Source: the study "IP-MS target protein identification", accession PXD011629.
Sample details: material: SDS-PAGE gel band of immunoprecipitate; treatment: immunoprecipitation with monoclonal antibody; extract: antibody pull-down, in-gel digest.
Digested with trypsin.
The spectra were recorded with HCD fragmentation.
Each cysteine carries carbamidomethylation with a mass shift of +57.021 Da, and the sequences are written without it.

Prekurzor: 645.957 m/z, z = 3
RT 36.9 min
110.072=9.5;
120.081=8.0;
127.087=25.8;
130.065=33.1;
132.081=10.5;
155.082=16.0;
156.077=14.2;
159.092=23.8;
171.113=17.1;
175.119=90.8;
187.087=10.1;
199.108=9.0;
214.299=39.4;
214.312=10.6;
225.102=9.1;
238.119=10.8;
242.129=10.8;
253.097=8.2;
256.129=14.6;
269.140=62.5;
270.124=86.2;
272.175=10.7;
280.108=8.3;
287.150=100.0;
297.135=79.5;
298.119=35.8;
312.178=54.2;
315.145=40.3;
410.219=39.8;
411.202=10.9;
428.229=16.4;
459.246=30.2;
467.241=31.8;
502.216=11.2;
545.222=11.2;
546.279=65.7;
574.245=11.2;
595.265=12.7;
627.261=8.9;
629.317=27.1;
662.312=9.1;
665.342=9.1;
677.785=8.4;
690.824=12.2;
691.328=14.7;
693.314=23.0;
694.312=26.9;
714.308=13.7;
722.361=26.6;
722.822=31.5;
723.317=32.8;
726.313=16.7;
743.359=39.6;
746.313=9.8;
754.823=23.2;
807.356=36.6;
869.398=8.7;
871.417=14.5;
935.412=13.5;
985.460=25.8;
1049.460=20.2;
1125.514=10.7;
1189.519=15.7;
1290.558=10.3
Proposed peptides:
1) QWIGPTGM[Oxidation]NQNM[Oxidation]SFHR	very high, 99%
Mods: oxidation on M8 and oxidation on M12
Elemental formula: C82H122N26O25S2
Monoisotopic mass: 1934.8516 Da
Share of listed intensity explained: 74%
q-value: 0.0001
Protein: T-cell surface glycoprotein CD5 (CD5, P06127)
Organism: Homo sapiens
Measured neutral mass: 1934.849 Da
Order taken from the database: Q1-W2, G7-M8
Assigned peaks:
y1 +R: 175.12
y2 +H: 312.18
y3 +F: 459.25
y4 +S: 546.28
y5 +M[Oxidation]: 693.31
y6 +N: 807.36
y7 +Q: 935.41
y8 +N: 1049.46
y10++ +GM[Oxidation]: 627.26
y11++ +T: 677.79
y12++ +P: 726.31
y13++ +G: 754.82
b2 +QW: 315.15
b3 +I: 428.23
y5-CH4SO: 629.32
y6-CH4SO: 743.36
y7-CH4SO: 871.42
y8-CH4SO: 985.46
y10-CH4SO: 1189.52
y10-CH4SO++: 595.27
y11-CH4SO: 1290.56
y12-CH4SO++: 694.31
y13-CH4SO++: 722.82
y13-NH3++: 746.31
b2-H2O: 297.14
b2-NH3: 298.12
b3-H2O: 410.22
b3-NH3: 411.20
b4-H2O: 467.24
b6-H2O: 665.34
b7-H2O: 722.36
b8-H2O: 869.40
a2: 287.15
GP-CO internal: 127.09
GP internal: 155.08
IG internal: 171.11
PT internal: 199.11
GPT-H2O internal: 238.12
GPT internal: 256.13
imm(H): 110.07
imm(F): 120.08
imm(W): 159.09
y13-CH4SO++ 13C: 723.32